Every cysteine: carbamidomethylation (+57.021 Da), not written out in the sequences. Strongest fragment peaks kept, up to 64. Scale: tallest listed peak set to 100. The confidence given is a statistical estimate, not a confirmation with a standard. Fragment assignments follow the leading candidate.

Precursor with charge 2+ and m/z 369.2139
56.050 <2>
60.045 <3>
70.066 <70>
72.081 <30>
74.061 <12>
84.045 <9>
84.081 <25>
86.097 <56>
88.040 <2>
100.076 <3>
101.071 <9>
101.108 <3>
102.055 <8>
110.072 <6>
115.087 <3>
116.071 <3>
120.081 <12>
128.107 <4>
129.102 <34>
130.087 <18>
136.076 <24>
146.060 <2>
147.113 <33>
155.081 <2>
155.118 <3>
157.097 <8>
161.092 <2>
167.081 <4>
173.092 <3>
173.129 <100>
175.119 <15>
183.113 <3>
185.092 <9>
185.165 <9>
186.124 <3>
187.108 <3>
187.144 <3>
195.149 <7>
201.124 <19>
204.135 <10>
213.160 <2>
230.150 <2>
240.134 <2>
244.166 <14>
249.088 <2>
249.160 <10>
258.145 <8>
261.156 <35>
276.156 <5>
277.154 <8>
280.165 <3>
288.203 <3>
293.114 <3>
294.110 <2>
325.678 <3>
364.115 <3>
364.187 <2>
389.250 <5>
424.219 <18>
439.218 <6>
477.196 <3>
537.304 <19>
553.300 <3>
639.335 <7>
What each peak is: 147.113 y1 +K, 204.135 y2 +G, 261.156 y3 +G, 424.219 y4 +Y, 537.304 y5 +L, 201.124 b2 +TV, 129.102 y1-H2O, 130.087 y1-NH3, 186.124 y2-H2O, 187.108 y2-NH3, 183.113 b2-H2O, 74.061 a1, 173.129 a2, 185.165 internal VL-CO, 213.160 internal VL, 249.160 internal LY-CO, 277.154 internal LY, 72.081 imm. V, 84.081 imm. K-NH3, 86.097 imm. L/I, 101.108 imm. K, 136.076 imm. Y
Peptide call: TVLYGGK - secure
Molecular formula: C34H56N8O10; Calculated mass: 736.4119 Da; Share of listed intensity explained: 64%; Backbone bonds with an ion: 5 of 6; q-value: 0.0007; Source protein: Alpha-1,4 glucan phosphorylase (pygl-1, Q9N5U1); Protein's organism: Caenorhabditis elegans

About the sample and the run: The study's record names Caenorhabditis elegans and Homo sapiens. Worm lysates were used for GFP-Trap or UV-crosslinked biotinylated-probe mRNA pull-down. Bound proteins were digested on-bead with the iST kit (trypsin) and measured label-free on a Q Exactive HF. For digestion, trypsin was used. Acquired on Q Exactive HF with HCD.